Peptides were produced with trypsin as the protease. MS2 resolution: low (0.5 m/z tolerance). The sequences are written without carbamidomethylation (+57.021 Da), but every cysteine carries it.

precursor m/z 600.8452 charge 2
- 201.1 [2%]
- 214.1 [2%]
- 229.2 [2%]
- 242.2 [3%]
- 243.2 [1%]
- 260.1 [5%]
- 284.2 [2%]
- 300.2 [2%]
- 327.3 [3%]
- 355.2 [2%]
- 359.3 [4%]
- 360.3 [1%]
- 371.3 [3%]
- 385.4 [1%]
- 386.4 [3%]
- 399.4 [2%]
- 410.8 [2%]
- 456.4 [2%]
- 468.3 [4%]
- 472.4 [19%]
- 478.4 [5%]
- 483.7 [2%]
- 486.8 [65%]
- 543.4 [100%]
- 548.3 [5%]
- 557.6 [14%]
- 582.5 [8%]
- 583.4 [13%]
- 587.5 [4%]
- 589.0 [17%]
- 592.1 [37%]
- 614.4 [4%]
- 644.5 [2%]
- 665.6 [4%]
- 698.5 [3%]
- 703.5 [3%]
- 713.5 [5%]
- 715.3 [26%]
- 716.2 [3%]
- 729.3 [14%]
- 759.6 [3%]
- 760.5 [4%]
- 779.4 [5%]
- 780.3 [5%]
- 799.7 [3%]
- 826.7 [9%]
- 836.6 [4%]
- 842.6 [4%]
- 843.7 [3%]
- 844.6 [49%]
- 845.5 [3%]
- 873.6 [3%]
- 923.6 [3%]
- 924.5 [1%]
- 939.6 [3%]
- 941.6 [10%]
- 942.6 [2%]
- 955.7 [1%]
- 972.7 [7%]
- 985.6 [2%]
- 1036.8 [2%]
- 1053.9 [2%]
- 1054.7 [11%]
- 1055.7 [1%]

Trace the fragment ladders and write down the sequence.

The precursor at m/z 600.8452, charge 2+, has a neutral mass of 1199.676 Da.

The y ladder begins at 19.018 (water plus a proton) and is read from the C-terminus:
y? 359.3: +340.3 = a gap, not read here
y? 472.4: +113.1 = L/I
y? 587.5: +115.1 = D
y? 715.3: +127.8 = K/Q
y? 844.6: +129.3 = E
y? 972.7: +128.1 = K/Q
From the final y ion to the whole peptide (MH+): 228.0 = a gap consistent with D + L/I, or E + V, or M + P, or N + N

Reading the b ions from the N-terminus, with a proton (1.007) as the start:
b2 229.2: +228.2 = a gap consistent with D + L/I, or E + V, or M + P, or N + N
b? 614.4: +385.2 = a gap, not read here
b? 729.3: +114.9 = D
b? 842.6: +113.3 = L/I
b? 941.6: +99.0 = V
b? 1054.7: +113.1 = L/I
Gap between the last b ion and the whole peptide (MH+, less water): 128.0 = K/Q

Partial sequence: [228.2 Da](K/Q)E(K/Q)DLVL(K/Q). Mass does not tell L from I, so L stands for either.

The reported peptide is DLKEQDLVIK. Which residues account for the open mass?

228.2 Da is DL, whose residues add up to 228.111.
Calculated mass 1199.676 Da; observed 1199.676 Da.

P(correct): 99%
Ion assignments: 359.3 (y3 +VIK), 472.4 (y4 +L), 587.5 (y5 +D), 715.3 (y6 +Q), 844.6 (y7 +E), 972.7 (y8 +K), 486.8 (y8^2), 543.4 (y9^2 +L), 229.2 (b2 +DL), 614.4 (b5 +KEQ), 729.3 (b6 +D), 842.6 (b7 +L), 941.6 (b8 +V), 1054.7 (b9 +I), 242.2 (y2-H2O), 698.5 (y6-NH3), 468.3 (b4-H2O), 923.6 (b8-H2O), 1036.8 (b9-H2O), 592.1 (parent-H2O^2), 360.3 (y3 isotope), 716.2 (y6 isotope), 843.7 (b7 isotope), 845.5 (y7 isotope), 942.6 (b8 isotope), 1055.7 (b9 isotope)